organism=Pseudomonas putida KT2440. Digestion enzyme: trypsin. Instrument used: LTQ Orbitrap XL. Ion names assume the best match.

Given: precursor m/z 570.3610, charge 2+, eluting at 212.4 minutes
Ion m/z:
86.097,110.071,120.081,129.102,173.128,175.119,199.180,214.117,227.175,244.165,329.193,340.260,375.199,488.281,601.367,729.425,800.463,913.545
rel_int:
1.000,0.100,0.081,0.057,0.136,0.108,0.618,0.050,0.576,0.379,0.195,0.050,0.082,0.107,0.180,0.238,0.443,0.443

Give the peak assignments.
175.12 [y1], 375.20 [y3], 488.28 [y4], 601.37 [y5], 729.43 [y6], 800.46 [y7], 913.55 [y8], 227.18 [b2], 340.26 [b3], 199.18 [a2], 86.10 [imm(L/I)]

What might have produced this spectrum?
LLLAQLLAER (prob. 0.99)

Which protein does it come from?
Transposase (PP_4091, Q88FK3), residues 17 to 26; it is shared, with other genes numbering 1.

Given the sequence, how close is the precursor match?
The theoretical value, m/z 570.3610, yields a relative error of 0.0 ppm.

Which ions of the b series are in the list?
b2 and b3.